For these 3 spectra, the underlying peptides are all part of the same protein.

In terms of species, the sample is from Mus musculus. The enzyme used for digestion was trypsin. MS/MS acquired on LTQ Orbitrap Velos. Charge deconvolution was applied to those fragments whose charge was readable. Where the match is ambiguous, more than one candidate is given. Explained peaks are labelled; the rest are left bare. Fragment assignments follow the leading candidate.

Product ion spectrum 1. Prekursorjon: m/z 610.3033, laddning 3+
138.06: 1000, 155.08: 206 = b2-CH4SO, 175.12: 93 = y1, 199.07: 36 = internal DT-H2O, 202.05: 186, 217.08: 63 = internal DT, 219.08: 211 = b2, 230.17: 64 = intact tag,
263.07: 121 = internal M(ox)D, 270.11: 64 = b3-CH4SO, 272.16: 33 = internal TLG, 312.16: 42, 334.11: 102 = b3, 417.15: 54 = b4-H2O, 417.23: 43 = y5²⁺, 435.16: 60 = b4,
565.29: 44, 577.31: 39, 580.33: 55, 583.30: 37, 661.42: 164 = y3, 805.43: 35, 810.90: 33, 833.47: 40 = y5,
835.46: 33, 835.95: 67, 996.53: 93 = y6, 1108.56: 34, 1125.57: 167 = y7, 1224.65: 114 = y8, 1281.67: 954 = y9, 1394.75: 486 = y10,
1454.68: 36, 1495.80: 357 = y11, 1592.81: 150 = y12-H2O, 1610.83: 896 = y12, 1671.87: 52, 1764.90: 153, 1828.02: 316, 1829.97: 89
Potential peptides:
#1 AM(ox)DTLGVEYGDK(tmt)ER (99%)

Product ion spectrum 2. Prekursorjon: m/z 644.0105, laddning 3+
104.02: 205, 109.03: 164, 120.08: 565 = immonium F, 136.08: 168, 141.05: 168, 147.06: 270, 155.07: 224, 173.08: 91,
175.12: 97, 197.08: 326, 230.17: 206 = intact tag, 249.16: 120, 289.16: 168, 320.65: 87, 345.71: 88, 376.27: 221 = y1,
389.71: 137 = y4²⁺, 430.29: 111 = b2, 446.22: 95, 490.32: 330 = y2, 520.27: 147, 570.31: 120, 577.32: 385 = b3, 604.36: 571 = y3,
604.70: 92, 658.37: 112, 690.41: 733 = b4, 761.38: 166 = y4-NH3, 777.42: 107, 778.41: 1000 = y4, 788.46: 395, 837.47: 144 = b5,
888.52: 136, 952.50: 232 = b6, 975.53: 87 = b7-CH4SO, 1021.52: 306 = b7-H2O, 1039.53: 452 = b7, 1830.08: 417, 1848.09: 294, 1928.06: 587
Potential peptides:
#1 (tmt)-SLM(ox)LFDSIC(pam)NNK(tmt) (99%)

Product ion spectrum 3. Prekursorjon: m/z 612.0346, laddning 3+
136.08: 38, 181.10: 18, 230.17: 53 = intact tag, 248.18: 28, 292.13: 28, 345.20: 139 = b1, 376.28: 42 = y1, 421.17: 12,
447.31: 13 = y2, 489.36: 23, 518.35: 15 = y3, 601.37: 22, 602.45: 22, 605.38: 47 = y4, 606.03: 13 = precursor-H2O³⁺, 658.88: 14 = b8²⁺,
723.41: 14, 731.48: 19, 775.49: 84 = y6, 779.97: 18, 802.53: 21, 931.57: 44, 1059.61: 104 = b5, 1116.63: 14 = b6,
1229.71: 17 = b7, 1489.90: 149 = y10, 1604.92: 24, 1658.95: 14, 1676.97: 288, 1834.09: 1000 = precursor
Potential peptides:
#1 (tmt)-N(deam)LK(tmt)EDGISAAK(tmt) (99%)

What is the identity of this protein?
Guanine nucleotide-binding protein G(o) subunit alpha (Gnao1, P18872).

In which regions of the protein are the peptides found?
NLKEDGISAAK (22-32), AMDTLGVEYGDKER (87-100), SLMLFDSICNNK (247-258).

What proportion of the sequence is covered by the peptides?
They cover 37 of 354 residues (10%).